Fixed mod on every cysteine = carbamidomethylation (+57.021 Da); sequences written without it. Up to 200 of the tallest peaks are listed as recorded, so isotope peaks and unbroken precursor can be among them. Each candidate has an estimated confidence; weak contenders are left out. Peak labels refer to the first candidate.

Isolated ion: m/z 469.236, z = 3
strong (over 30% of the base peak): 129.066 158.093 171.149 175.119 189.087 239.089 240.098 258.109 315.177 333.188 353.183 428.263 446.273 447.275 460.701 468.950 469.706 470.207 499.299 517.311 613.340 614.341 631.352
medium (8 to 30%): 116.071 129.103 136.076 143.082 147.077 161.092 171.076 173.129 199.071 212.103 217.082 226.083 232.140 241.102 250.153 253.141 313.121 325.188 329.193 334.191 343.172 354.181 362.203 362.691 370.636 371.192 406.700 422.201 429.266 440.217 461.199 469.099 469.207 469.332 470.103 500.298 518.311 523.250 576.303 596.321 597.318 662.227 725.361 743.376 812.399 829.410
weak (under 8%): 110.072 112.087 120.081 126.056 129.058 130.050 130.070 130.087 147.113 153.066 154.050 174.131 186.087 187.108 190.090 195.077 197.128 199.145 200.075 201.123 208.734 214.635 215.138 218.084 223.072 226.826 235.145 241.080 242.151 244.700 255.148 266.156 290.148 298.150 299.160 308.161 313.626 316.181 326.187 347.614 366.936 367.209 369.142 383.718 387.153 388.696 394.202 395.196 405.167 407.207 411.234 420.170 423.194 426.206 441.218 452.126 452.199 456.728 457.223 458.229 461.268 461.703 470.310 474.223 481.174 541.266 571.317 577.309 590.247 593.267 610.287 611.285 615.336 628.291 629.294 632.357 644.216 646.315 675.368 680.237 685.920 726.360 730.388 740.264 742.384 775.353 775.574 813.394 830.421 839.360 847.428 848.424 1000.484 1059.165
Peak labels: 112.087 is imm(R-NH3); 158.093 is y(1)-NH3+; 161.092 is internal ST-CO; 171.076 is internal ST-H2O; 173.129 is internal LS-CO; 174.131 is internal LS-CO 13C; 175.119 is y(1)+; 186.087 is internal NA; 189.087 is internal ST; 190.090 is internal ST 13C; 197.128 is internal LT-H2O; 199.071 is internal SE-H2O; 200.075 is internal SE-H2O 13C; 201.123 is internal LS; 214.635 is y(4)-H2O++; 215.138 is internal LT; 217.082 is internal SE; 218.084 is internal SE 13C; 232.140 is y(2)+; 240.098 is b(2)-H2O+; 241.080 is b(2)-NH3+; 241.102 is b(2)-H2O+ 13C; 242.151 is internal QL; 250.153 is y(5)-H2O++; 258.109 is b(2)+; 315.177 is y(3)-H2O+; 316.181 is y(3)-H2O+ 13C; 333.188 is y(3)+; 334.191 is y(3)+ 13C; 353.183 is b(3)-H2O+; 371.192 is b(3)+; 428.263 is y(4)-H2O+; 429.266 is y(4)-H2O+ 13C; 440.217 is b(4)-H2O+; 441.218 is b(4)-H2O+ 13C; 446.273 is y(4)+; 447.275 is y(4)+ 13C; 499.299 is y(5)-H2O+; 500.298 is y(5)-H2O+ 13C; 517.311 is y(5)+; 518.311 is y(5)+ 13C; 541.266 is b(5)-H2O+; 613.340 is y(6)-H2O+; 614.341 is y(6)-H2O+ 13C; 628.291 is b(6)-H2O+; 631.352 is y(6)+; 632.357 is y(6)+ 13C; 742.384 is y(7)-H2O+; 743.376 is y(7)-NH3+; 775.353 is b(7)+; 829.410 is y(8)-H2O+; 847.428 is y(8)+; 848.424 is y(8)+ 13C
Best hit: EQLSTSENALTGR
Estimated probability: 0.99
Elemental formula: C56H96N18O24 | Intensity explained: 53% | Residues whose order the peaks leave open: E1-Q2, S4-T5, S6-E7

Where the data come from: Taxonomy: Homo sapiens. Enzyme: trypsin. The method of fragmentation was HCD.